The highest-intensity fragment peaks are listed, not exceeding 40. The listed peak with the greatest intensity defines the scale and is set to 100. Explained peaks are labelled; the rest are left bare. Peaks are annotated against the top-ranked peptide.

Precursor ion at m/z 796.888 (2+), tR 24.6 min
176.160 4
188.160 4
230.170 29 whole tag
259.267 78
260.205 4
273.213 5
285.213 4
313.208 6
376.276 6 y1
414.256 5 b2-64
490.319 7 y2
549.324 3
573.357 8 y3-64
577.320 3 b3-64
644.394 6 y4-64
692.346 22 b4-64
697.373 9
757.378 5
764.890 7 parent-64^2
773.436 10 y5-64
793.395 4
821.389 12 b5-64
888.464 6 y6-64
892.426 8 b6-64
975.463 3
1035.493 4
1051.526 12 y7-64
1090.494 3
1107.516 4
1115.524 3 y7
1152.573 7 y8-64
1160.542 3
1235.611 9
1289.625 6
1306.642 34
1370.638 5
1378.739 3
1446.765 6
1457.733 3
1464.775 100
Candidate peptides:
- (+229.16)-M(+15.99)TYDEAM(+15.99)NK(+229.16) (confidence 90%)
PTMs: a TMT 6/10/11-plex tag on the N-terminus, oxidation on M1, oxidation on M7 and a TMT 6/10/11-plex tag on K9 | Chemical formula: C61[13C]8H111N13[15N]2O23S2 | Calculated monoisotopic mass: 1591.7628 Da | Share of listed intensity explained: 32% | Bond coverage: 3 of 8 | Protein: Aspartate--tRNA(Asp/Asn) ligase (aspS, O32038)

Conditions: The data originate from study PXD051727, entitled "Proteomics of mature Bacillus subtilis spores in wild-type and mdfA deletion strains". This sample is of Bacillus subtilis PY79 origin. Recorded for this sample: strain: PY79; material: mature spores; extract: high pH reversed-phase peptide fraction; fraction: 2. Cleaved with trypsin. The experiment used Orbitrap Fusion as its mass spectrometer.